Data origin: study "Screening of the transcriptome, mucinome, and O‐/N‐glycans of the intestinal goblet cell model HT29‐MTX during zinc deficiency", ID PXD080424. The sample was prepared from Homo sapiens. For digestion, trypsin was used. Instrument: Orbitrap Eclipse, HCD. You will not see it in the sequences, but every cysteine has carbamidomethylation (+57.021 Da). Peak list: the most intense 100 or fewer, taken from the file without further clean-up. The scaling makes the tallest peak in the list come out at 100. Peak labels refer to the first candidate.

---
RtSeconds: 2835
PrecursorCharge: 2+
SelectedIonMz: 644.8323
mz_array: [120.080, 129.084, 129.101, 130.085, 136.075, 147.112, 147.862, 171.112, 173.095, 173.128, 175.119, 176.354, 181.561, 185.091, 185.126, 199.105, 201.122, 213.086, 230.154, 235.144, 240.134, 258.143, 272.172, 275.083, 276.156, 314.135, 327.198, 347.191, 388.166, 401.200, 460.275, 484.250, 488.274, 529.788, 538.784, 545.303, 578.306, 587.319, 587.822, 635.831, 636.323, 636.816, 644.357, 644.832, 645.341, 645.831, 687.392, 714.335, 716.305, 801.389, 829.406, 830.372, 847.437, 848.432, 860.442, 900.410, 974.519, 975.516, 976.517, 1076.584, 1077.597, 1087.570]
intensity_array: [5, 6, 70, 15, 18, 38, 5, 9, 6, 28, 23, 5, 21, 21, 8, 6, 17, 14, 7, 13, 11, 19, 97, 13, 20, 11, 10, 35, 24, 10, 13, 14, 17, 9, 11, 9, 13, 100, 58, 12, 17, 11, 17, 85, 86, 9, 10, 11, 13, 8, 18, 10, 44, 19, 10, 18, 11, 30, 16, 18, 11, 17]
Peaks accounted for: {"147.112": "y1 +K", "276.156": "y2 +E", "347.191": "y3 +A", "460.275": "y4 +L", "687.392": "y6 +NL", "847.437": "y7 +C", "975.516": "y8 +K", "488.274": "y8^2+", "1076.584": "y9 +T", "538.784": "y9^2+", "587.319": "y10^2+ +P", "213.086": "b2 +DP", "314.135": "b3 +T", "716.305": "b6 +KCN", "129.101": "y1-H2O", "130.085": "y1-NH3", "258.143": "y2-H2O", "829.406": "y7-H2O", "529.788": "y9-H2O^2+", "578.306": "y10-H2O^2+", "185.091": "a2", "635.831": "precursor-H2O^2+", "636.323": "precursor-NH3^2+", "644.832": "precursor^2+", "275.083": "internal-CN", "388.166": "internal-CNL", "587.822": "y10^2+ iso1", "976.517": "y8 iso1"}
Call: DPTKCNLLAEK
Confidence: very high
Other candidates: none
Modifications: only the fixed ones
Elemental formula: C54H93N15O19S
Calculated monoisotopic mass: 1287.6493 Da
Precursor mass error: +0.6 ppm
Matched intensity: 57%
Organism: Bos taurus
Observed mass: 1287.650 Da
Order taken from the database: none